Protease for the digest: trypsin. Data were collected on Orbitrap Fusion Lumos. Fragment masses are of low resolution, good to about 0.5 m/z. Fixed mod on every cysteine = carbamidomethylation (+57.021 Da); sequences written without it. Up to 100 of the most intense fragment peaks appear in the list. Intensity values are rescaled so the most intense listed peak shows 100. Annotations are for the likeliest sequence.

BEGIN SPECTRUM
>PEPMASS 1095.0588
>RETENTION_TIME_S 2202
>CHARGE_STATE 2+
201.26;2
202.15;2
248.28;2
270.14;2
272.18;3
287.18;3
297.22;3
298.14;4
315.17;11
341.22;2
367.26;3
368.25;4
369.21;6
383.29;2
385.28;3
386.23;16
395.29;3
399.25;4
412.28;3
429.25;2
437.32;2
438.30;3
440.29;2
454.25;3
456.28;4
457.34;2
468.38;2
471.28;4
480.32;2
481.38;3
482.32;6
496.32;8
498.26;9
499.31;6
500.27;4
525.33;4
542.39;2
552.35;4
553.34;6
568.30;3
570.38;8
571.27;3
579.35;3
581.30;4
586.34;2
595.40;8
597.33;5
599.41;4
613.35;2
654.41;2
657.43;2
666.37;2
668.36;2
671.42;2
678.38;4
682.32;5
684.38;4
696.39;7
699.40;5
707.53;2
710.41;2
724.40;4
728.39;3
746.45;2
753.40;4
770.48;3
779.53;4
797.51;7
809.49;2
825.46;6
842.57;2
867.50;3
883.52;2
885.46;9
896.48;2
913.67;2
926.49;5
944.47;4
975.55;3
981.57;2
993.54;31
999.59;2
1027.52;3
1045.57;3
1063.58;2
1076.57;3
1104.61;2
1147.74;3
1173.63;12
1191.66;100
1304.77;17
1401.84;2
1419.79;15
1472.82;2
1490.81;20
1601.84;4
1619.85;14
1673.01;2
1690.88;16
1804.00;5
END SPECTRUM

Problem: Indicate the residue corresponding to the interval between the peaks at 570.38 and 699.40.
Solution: Difference 129.02, in line with glutamate (E) (residue mass 129.04).

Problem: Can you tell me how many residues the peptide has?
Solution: 21 amino acid residues.

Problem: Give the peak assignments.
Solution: 248.28 is y2 | 287.18 is a3 | 297.22 is b3-H2O | 298.14 is b3-NH3 | 315.17 is b3 | 368.25 is b4-H2O | 369.21 is b4-NH3 | 386.23 is b4 | 395.29 is y3 | 471.28 is a5 | 481.38 is b5-H2O | 482.32 is b5-NH3 | 496.32 is y4 | 499.31 is b5 | 542.39 is a6 | 552.35 is b6-H2O | 553.34 is b6-NH3 | 570.38 is b6 | 571.27 is b6 M+1 | 595.40 is y5 | 682.32 is b7-NH3 | 699.40 is b7 | 724.40 is y6 | 753.40 is b8-NH3 | 770.48 is b8 | 825.46 is y7 | 867.50 is b9-H2O | 885.46 is b9 | 896.48 is y8 | 975.55 is y9-H2O | 981.57 is b10-NH3 | 993.54 is y9 | 1076.57 is y10-H2O | 1173.63 is y11-H2O | 1191.66 is y11 | 1304.77 is y12 | 1419.79 is y13 | 1472.82 is y14-H2O | 1490.81 is y14 | 1601.84 is y15-H2O | 1619.85 is y15 | 1690.88 is y16 | 1804.00 is y17

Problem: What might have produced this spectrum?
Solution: NSLALAEADIPTPATEVTFTK - 0.90

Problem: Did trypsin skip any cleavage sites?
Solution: No, none.

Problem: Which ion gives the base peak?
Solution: The identity of the m/z 1191.66 peak is y11: the last 11 residues (PTPATEVTFTK), charge 1+.

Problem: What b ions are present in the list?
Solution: b3, b4, b5, b6, b7, b8 and b9.

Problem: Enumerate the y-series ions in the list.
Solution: y2, y3, y4, y5, y6, y7, y8, y9, y11, y12, y13, y14, y15, y16 and y17.